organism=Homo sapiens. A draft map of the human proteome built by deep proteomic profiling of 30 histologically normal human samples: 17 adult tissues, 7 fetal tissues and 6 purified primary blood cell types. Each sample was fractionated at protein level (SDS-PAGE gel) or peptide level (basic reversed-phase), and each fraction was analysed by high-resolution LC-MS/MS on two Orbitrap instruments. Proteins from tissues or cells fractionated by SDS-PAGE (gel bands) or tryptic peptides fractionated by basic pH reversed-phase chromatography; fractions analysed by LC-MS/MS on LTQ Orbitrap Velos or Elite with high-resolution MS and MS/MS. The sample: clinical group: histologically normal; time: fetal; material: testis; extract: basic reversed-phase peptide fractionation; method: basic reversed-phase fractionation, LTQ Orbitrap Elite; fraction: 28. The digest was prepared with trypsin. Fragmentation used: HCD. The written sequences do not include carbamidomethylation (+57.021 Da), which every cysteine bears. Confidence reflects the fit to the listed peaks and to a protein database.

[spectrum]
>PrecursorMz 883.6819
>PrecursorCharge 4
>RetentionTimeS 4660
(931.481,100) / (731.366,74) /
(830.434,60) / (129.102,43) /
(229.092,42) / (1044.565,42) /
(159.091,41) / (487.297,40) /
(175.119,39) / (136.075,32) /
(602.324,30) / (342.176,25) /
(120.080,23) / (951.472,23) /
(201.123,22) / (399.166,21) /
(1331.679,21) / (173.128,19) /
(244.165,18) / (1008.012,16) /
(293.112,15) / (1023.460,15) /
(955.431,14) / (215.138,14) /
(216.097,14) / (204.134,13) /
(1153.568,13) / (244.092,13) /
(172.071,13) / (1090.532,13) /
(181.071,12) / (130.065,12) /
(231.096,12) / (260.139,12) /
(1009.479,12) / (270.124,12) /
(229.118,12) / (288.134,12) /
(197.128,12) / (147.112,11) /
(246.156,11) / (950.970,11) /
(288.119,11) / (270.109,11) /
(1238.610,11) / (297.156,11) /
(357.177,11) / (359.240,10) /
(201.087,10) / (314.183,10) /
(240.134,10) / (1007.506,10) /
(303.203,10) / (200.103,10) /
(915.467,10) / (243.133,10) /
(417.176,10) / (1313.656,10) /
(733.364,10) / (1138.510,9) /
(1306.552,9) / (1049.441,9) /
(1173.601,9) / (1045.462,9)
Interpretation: WTEYGLTFTEKWNTDNTLGTEITVEDQLAR - 0.90
Modified residues: none
Share of listed intensity explained: 64%
Backbone bonds with an ion: 13 of 29
Protein: Non-selective voltage-gated ion channel VDAC1 (VDAC1, P21796)
Location: 64-93
Neutral mass: 3530.698 Da
Order not fixed by the main ion series: W1-T2, Y4-L18, G19-T20
Assignments: 175.119 -> y1 +R | 246.156 -> y2 +A | 359.240 -> y3 +L | 487.297 -> y4 +Q | 602.324 -> y5 +D | 731.366 -> y6 +E | 830.434 -> y7 +V | 931.481 -> y8 +T | 1044.565 -> y9 +I | 1173.601 -> y10 +E | 1331.679 -> y12 +GT | 288.134 -> b2 +WT | 417.176 -> b3 +E | 1313.656 -> y12-H2O | 270.124 -> b2-H2O | 399.166 -> b3-H2O | 260.139 -> a2 | 173.128 -> TV-CO internal | 197.128 -> LT-H2O internal | 201.123 -> TV internal | 215.138 -> LT internal | 216.097 -> NT internal | 229.118 -> VE internal | 231.096 -> TE internal | 243.133 -> EI internal | 244.092 -> DQ internal | 270.109 -> GTE-H2O internal | 288.119 -> GTE internal | 293.112 -> EY internal | 357.177 -> DQL internal | 120.080 -> imm F | 136.075 -> imm Y | 159.091 -> imm W